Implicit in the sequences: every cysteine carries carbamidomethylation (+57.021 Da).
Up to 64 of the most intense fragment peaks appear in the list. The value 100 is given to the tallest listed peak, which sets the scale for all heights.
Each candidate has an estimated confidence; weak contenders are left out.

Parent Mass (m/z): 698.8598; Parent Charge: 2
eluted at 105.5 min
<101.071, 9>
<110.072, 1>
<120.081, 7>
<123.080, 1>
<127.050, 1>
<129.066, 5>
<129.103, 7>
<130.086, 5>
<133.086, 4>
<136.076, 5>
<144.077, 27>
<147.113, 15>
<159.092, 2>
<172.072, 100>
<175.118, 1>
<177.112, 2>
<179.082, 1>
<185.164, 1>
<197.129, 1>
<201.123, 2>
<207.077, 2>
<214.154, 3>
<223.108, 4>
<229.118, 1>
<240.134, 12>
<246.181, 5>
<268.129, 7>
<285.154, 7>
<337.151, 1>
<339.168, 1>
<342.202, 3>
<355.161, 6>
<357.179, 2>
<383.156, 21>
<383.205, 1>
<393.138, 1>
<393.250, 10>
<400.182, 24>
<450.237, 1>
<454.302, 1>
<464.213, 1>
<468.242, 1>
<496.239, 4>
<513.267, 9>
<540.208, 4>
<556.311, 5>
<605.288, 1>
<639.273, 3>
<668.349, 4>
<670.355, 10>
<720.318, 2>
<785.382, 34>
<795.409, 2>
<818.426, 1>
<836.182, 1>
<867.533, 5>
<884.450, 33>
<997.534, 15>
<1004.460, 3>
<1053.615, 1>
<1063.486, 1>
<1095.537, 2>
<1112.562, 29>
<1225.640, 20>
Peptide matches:
1. [Carbamyl]-QIDLVDNYFVK (0.99)
Mods: carbamylation on the N-terminus; Share of listed intensity explained: 84%; Protein: E3 ubiquitin-protein ligase TRIM33 (TRIM33, Q9UPN9); Protein positions: 190-200; Protein's organism: Homo sapiens; Measured neutral mass: 1395.705 Da; Residues whose order the peaks leave open: none
Annotation:
<101.071, 9> "imm. Q"
<110.072, 1> "unassigned"
<120.081, 7> "imm. F"
<123.080, 1> "unassigned"
<127.050, 1> "unassigned"
<129.066, 5> "unassigned"
<129.103, 7> "y1-H2O"
<130.086, 5> "y1-NH3"
<133.086, 4> "unassigned"
<136.076, 5> "imm. Y"
<144.077, 27> "a1"
<147.113, 15> "y1"
<159.092, 2> "unassigned"
<172.072, 100> "b1"
<175.118, 1> "unassigned"
<177.112, 2> "unassigned"
<179.082, 1> "unassigned"
<185.164, 1> "unassigned"
<197.129, 1> "unassigned"
<201.123, 2> "int ID-CO"
<207.077, 2> "unassigned"
<214.154, 3> "unassigned"
<223.108, 4> "unassigned"
<229.118, 1> "int ID"
<240.134, 12> "unassigned"
<246.181, 5> "y2"
<268.129, 7> "b2-NH3"
<285.154, 7> "b2"
<337.151, 1> "unassigned"
<339.168, 1> "unassigned"
<342.202, 3> "int IDL"
<355.161, 6> "unassigned"
<357.179, 2> "unassigned"
<383.156, 21> "b3-NH3"
<383.205, 1> "unassigned"
<393.138, 1> "int DNY"
<393.250, 10> "y3"
<400.182, 24> "b3"
<450.237, 1> "unassigned"
<454.302, 1> "unassigned"
<464.213, 1> "unassigned"
<468.242, 1> "unassigned"
<496.239, 4> "b4-NH3"
<513.267, 9> "b4"
<540.208, 4> "int DNYF"
<556.311, 5> "y4"
<605.288, 1> "unassigned"
<639.273, 3> "unassigned"
<668.349, 4> "unassigned"
<670.355, 10> "y5"
<720.318, 2> "unassigned"
<785.382, 34> "y6"
<795.409, 2> "unassigned"
<818.426, 1> "unassigned"
<836.182, 1> "unassigned"
<867.533, 5> "unassigned"
<884.450, 33> "y7"
<997.534, 15> "y8"
<1004.460, 3> "b8"
<1053.615, 1> "unassigned"
<1063.486, 1> "unassigned"
<1095.537, 2> "y9-NH3"
<1112.562, 29> "y9"
<1225.640, 20> "y10"

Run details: The sample under study is from Homo sapiens. Sample conditions: strain: U2OS; treatment: hydroxyurea; time: 2 h; extract: His10-SUMO-2 conjugate purification (denaturing). The enzyme used for digestion was trypsin. Fragmented by HCD.